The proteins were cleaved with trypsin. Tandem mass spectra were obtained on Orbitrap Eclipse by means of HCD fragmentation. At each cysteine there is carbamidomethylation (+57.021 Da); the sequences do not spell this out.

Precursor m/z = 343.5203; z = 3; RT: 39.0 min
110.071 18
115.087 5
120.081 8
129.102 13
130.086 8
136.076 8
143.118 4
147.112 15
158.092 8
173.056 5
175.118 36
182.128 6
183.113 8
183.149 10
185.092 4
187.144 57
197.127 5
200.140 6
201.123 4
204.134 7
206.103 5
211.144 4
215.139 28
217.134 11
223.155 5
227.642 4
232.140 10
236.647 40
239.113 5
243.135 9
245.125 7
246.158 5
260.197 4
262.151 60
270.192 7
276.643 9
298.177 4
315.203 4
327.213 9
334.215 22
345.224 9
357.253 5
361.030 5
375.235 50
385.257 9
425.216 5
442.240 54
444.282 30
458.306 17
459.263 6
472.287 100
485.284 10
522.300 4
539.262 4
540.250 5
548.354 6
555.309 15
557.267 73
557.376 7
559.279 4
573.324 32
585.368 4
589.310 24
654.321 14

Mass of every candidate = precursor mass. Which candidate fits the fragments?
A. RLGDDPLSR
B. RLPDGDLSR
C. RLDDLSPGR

Which one? A, RLGDDPLSR.

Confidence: almost certain, 99%
Annotated peaks: 158.092 y1-NH3, 173.056 int(GD), 175.118 y1, 183.113 int(LS-H2O), 183.149 int(PL-CO), 201.123 int(LS), 211.144 int(PL), 227.642 y4-H2O^2, 236.647 y4^2, 245.125 y2-NH3, 262.151 y2, 270.192 b2, 298.177 int(PLS), 327.213 b3, 375.235 y3, 425.216 b4-NH3, 442.240 b4, 472.287 y4, 539.262 b5-H2O, 557.267 b5, 654.321 b6